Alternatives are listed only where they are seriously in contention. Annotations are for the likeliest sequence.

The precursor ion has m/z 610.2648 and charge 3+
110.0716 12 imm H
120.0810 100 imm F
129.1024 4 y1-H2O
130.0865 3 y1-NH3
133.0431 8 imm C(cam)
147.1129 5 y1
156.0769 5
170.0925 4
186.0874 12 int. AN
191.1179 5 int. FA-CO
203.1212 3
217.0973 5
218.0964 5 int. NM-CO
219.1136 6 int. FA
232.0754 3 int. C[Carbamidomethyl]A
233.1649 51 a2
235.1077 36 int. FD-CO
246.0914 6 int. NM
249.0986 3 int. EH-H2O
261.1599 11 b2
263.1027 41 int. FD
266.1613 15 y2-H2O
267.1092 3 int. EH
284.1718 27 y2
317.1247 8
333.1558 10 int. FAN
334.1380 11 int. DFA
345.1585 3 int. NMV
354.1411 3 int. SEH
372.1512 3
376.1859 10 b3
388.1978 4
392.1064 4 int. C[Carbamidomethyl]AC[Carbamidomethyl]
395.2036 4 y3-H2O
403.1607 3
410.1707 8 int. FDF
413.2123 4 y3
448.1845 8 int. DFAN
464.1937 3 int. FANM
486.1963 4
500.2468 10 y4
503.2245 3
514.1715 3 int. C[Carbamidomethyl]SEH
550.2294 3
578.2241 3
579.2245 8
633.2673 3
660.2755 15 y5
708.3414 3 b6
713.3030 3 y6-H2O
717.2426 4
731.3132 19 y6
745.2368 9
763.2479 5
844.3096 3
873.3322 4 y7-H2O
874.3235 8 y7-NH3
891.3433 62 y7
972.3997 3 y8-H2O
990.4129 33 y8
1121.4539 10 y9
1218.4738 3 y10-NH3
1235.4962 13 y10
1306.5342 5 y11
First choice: IFDFANMVC[Carbamidomethyl]AC[Carbamidomethyl]SEHK (very strong, 99%)
PTMs: carbamidomethylation on C9 and carbamidomethylation on C11; Formula: C78H117N21O24S3; Monoisotopic mass: 1827.7742 Da; Error: -0.9 ppm; Share of listed intensity explained: 89%; Bonds covered: 13 of 14; Stretches of unproven order: I1-F2

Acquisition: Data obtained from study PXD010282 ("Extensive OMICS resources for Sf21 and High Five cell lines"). Species in the dataset: Spodoptera frugiperda and Trichoplusia ni. Sample conditions: strain: Sf21; material: cells; extract: tryptic peptides, high pH reversed-phase prefractionated; method: MaxQuant Andromeda peak list, HCD FTMS. Protease used: trypsin. Fragment peaks have been charge-reduced to 1+ wherever their charge could be determined.